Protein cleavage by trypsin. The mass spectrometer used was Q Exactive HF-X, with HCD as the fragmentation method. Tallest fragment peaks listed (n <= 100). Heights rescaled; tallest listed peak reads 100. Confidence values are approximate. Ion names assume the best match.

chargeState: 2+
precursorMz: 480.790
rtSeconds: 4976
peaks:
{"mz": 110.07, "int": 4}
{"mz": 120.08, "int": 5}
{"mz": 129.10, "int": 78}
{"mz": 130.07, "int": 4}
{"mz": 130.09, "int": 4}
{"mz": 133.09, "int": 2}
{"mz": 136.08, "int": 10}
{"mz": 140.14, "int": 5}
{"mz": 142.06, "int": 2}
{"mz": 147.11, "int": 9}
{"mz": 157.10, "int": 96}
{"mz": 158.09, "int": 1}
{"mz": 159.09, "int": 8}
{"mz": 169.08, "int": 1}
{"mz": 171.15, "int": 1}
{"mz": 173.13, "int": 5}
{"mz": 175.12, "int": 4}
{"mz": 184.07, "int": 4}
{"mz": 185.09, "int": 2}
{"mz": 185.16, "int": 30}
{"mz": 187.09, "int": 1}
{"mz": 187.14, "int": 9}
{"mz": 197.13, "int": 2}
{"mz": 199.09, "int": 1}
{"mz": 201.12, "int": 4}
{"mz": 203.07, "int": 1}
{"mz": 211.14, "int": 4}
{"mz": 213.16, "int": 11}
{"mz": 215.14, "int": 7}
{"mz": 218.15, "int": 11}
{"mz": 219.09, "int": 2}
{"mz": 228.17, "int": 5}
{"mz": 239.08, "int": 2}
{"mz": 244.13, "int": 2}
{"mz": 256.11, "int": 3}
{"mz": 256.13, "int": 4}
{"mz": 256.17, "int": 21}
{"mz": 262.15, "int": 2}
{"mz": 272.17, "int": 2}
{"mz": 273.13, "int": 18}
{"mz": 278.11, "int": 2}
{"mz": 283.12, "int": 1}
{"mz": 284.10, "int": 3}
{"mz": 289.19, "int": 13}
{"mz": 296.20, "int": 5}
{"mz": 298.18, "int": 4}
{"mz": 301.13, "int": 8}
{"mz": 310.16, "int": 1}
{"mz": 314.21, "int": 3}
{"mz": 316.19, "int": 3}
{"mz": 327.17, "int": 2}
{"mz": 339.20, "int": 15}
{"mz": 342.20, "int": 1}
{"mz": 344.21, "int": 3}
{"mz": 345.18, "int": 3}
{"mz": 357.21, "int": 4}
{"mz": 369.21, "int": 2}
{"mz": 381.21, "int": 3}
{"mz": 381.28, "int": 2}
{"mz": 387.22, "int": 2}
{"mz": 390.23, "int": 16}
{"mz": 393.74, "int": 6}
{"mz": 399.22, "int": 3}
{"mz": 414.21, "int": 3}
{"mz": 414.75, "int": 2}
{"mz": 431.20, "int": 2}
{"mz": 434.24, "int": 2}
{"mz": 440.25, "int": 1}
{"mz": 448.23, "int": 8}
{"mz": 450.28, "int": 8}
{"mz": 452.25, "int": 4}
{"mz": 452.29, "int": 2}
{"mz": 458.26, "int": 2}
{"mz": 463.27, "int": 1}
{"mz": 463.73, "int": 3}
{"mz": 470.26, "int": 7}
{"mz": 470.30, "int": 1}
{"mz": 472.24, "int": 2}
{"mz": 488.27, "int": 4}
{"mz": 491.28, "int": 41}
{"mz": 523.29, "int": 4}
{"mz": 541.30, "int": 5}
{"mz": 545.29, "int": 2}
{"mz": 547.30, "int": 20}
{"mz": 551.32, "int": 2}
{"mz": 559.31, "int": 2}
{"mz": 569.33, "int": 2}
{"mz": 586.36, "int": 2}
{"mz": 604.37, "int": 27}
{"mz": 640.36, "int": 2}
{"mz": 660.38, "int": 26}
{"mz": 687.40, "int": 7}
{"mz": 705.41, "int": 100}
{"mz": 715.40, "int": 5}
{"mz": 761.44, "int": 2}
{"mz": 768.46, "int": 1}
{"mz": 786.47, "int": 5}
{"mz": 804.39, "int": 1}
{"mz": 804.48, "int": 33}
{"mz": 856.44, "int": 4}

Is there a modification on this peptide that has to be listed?
Yes, list carbamylation on the N-terminus.

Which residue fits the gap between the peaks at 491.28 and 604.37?
The difference is 113.09, which corresponds to leucine or isoleucine (L/I), residue mass 113.08.

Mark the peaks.
147.11	y1 +K
218.15	y2 +A
289.19	y3 +A
390.23	y4 +T
491.28	y5 +T
604.37	y6 +L
705.41	y7 +T
804.48	y8 +V
157.10	b1 +[+43.0058]-L
256.17	b2 +V
357.21	b3 +T
470.30	b4 +L
130.09	y1-NH3
201.12	y2-NH3
586.36	y6-H2O
687.40	y7-H2O
344.21	y7-H2O^2
786.47	y8-H2O
393.74	y8-H2O^2
339.20	b3-H2O
452.29	b4-H2O
129.10	a1
228.17	a2
187.14	internal TL-CO
197.13	internal TL-H2O
215.14	internal TL
244.13	internal TAA
296.20	internal VTL-H2O
298.18	internal TLT-H2O
314.21	internal VTL
316.19	internal TLT
345.18	internal TTAA
387.22	internal LTTA

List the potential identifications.
* [+43.0058]-LVTLTTAAK (confidence 0.85)